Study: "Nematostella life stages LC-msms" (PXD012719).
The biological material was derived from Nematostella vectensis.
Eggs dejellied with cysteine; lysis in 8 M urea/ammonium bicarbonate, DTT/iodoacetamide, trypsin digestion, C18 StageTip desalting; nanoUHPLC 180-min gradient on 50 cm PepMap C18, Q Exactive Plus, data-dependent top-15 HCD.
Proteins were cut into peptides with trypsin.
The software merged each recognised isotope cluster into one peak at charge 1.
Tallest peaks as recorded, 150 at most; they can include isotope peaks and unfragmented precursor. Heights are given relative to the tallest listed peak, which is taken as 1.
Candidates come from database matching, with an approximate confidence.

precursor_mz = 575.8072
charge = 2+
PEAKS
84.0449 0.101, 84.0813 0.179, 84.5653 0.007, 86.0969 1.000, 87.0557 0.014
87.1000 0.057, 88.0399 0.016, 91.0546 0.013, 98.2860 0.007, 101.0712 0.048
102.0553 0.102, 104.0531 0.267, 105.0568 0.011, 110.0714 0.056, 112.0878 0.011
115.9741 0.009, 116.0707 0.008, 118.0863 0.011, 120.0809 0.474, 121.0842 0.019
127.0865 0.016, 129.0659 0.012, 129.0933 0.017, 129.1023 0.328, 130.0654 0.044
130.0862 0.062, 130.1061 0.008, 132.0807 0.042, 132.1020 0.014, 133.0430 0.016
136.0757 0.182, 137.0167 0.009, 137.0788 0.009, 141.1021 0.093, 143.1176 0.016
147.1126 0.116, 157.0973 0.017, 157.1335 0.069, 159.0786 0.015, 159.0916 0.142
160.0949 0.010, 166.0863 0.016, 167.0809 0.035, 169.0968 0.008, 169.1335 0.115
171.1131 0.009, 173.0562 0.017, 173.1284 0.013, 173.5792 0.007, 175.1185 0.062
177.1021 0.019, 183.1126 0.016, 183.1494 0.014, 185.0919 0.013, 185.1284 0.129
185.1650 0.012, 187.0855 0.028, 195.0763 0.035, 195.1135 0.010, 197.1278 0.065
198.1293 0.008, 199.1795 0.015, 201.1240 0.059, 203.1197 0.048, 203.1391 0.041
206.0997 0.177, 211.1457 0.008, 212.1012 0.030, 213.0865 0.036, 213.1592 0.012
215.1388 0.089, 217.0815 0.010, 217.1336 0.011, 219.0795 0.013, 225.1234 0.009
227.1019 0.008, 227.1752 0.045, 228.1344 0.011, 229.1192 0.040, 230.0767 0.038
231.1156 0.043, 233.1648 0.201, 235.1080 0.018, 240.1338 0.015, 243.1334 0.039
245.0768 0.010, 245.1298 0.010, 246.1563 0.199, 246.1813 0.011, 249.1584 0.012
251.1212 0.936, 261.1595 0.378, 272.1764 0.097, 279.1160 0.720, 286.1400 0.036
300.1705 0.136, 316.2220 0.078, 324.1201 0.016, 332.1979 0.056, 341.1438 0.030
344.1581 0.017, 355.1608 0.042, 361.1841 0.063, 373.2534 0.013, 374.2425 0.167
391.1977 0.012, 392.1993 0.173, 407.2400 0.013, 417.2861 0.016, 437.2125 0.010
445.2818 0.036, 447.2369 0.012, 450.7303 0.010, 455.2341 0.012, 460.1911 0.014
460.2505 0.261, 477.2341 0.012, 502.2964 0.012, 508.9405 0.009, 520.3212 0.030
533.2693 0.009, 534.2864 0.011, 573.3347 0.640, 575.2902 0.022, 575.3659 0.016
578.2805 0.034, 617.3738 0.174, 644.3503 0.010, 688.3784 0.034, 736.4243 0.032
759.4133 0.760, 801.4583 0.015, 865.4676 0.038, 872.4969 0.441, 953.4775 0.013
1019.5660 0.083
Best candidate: MFLWLVDRA
Match probability: 0.99
Intensity explained: 64%
Bonds covered: 7 of 8
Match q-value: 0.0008
Cleavage: one end was not made by the enzyme
Order not fixed by the main ion series: R8-A9
Peak labels: 86.0969 [Imm-L/I] | 87.1000 [Imm-L/I 13C] | 88.0399 [Imm-D] | 104.0531 [Imm-M] | 105.0568 [Imm-M 13C] | 112.0878 [Imm-R-NH3] | 120.0809 [Imm-F] | 121.0842 [Imm-F 13C] | 159.0916 [Imm-W] | 160.0949 [Imm-W 13C] | 185.1650 [int LV-CO] | 213.1592 [int LV] | 233.1648 [int FL-CO] | 246.1563 [y2] | 251.1212 [a2] | 261.1595 [int FL] | 272.1764 [int LW-CO] | 279.1160 [b2] | 300.1705 [int LW] | 344.1581 [y3-NH3] | 361.1841 [y3] | 392.1993 [b3] | 447.2369 [int FLW] | 460.2505 [y4] | 573.3347 [y5] | 578.2805 [b4] | 759.4133 [y6] | 872.4969 [y7] | 1019.5660 [y8]